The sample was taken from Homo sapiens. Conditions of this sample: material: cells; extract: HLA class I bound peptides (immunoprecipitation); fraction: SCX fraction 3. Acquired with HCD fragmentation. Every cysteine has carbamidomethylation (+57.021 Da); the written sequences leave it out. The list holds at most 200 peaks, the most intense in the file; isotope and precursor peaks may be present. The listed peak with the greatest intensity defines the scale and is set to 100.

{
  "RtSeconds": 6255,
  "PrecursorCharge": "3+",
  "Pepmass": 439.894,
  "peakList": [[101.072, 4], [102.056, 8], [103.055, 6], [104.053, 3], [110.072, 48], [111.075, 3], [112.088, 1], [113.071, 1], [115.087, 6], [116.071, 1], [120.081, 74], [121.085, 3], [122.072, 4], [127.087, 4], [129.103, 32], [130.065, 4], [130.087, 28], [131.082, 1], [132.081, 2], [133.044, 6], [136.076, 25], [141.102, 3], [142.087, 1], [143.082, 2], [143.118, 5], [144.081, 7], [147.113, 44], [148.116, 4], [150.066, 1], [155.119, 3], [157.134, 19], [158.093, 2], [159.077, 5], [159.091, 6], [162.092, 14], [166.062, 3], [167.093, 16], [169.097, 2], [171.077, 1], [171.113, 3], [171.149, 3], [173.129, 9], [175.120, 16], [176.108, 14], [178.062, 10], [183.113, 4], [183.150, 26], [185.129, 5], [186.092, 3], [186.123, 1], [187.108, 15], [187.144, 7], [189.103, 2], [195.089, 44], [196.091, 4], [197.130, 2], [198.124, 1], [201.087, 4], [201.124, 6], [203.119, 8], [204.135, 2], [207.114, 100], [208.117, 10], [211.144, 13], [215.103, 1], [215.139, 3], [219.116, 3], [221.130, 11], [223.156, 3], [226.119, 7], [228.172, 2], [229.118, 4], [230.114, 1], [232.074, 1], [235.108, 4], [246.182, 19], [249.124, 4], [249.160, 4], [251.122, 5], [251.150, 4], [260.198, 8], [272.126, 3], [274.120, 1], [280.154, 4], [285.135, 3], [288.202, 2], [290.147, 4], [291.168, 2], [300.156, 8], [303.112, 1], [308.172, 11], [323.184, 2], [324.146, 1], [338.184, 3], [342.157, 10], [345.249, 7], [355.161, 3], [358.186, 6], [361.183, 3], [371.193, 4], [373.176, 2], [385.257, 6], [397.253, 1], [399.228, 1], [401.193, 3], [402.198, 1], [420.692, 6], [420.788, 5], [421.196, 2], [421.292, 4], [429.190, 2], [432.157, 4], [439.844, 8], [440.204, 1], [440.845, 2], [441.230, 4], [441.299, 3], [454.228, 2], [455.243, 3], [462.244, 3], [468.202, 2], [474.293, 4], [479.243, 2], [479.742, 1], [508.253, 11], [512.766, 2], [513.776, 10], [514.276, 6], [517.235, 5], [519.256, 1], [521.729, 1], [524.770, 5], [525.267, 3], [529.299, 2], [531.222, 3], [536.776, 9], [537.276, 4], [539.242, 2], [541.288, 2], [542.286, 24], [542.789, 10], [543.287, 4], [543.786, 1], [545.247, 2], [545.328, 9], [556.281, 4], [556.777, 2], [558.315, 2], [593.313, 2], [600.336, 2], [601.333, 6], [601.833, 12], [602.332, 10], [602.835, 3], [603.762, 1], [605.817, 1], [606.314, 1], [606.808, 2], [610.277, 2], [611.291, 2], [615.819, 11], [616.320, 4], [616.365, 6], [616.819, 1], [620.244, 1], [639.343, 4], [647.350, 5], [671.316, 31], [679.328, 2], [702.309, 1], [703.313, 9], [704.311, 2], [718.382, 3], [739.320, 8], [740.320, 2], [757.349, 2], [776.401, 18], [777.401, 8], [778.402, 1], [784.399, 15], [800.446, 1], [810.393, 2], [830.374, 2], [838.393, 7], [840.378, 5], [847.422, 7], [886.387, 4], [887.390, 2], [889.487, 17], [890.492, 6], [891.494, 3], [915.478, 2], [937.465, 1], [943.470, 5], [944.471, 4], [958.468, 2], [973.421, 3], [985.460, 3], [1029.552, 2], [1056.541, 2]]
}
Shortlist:
- SFGHLCAAEVVK | near certain
Calculated monoisotopic mass: 1316.6547 Da
Explained intensity: 45%
Backbone bonds with an ion: 11 of 11
Source protein: Rho GTPase-activating protein 7 (DLC1, Q96QB1)
Position in protein: 1499-1510
Species: Homo sapiens
Order taken from the database: none
Peak labels: immonium E (102.056); immonium H (110.072); immonium H isotope (111.075); immonium F (120.081); immonium F isotope (121.085); y1-H2O (129.103); y1-NH3 (130.087); immonium C(cam) (133.044); y1 (147.113); y1 isotope (148.116); y3++ (173.129); a2 (207.114); a2 isotope (208.117); y2-H2O (228.172); b2 (235.108); y2 (246.182); internal-AAE (272.126); b3-H2O (274.120); internal-AEV (300.156); internal-CAA (303.112); internal-GHL (308.172); internal-FGH (342.157); y3 (345.249); internal-AAEV (371.193); a4 (401.193); a4 isotope (402.198); b4 (429.190); internal-CAAE (432.157); internal-FGHL (455.243); internal-GHLC (468.202); y4 (474.293); y9++ (513.776); y9++ isotope (514.276); y10++ (542.286); y10++ isotope (542.789); y10++ 2nd isotope (543.287); y10++ 3rd isotope (543.786); y5 (545.328); y11-H2O++ (606.808); y11++ (615.819); y11++ isotope (616.320); y6 (616.365); y11++ 2nd isotope (616.819); b6 (702.309); y7 (776.401); y7 isotope (777.401); y7 2nd isotope (778.402); y8 (889.487); y8 isotope (890.492); y8 2nd isotope (891.494); b9 (973.421)